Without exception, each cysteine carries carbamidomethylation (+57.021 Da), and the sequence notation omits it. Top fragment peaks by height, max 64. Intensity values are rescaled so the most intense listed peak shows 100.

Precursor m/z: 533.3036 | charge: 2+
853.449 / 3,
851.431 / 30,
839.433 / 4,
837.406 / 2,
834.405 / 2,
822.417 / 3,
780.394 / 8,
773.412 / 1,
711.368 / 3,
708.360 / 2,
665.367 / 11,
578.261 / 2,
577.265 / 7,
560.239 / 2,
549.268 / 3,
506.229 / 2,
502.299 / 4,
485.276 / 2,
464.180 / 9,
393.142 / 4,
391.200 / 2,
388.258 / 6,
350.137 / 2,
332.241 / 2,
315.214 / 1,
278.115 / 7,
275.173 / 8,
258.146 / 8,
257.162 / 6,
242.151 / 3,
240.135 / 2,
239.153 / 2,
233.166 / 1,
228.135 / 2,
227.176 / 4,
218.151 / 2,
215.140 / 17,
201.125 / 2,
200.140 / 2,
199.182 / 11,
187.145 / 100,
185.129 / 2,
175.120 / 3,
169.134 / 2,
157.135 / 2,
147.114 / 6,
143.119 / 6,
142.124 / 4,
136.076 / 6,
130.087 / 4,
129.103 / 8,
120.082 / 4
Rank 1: LLQSTTFQK
Confidence in the match: very strong, 99%
PTMs: none | Theoretical neutral mass: 1064.5866 Da | Intensity explained: 21% | Neutral mass: 1064.593 Da
Fragment assignments: 147.11: y1; 275.17: y2; 711.37: y6; 839.43: y7; 227.18: b2; 129.10: y1-H2O; 130.09: y1-NH3; 257.16: y2-H2O; 258.15: y2-NH3; 822.42: y7-NH3; 773.41: b7-H2O; 199.18: a2; 120.08: immonium F

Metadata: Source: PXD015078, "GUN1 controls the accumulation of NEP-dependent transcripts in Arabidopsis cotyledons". The sample was sourced from Arabidopsis thaliana. The proteins underwent trypsin digestion. Which instrument? Q Exactive.